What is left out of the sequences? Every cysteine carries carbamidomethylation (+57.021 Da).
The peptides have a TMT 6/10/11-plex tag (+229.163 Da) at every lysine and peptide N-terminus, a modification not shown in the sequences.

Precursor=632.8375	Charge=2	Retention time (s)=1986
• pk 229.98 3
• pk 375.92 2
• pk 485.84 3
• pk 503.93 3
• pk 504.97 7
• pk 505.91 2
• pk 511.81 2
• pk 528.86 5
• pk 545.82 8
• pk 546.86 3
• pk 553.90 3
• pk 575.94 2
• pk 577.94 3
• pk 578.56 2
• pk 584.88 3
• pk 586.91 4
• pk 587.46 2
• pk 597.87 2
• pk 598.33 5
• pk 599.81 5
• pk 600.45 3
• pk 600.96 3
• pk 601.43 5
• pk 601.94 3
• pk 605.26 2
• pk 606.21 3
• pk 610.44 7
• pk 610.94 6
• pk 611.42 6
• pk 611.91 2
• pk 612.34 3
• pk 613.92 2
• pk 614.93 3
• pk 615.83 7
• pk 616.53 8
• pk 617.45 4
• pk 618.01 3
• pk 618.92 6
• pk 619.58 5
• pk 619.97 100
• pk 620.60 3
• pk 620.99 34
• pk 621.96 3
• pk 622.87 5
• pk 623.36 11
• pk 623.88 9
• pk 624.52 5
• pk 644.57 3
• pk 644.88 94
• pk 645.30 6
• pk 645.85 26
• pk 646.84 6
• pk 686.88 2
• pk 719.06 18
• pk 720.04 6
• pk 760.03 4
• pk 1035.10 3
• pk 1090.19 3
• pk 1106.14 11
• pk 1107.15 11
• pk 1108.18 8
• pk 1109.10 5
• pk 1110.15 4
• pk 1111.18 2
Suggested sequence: no confident match
Precursor neutral mass: 1263.660 Da

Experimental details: The sample material stems from Homo sapiens. Experimental condition: material: lens capsule; fraction: 21% acetonitrile elution step. Proteins were digested with trypsin. MS/MS on Orbitrap Fusion, fragmentation by CID. MS2 resolution: low (0.5 m/z tolerance).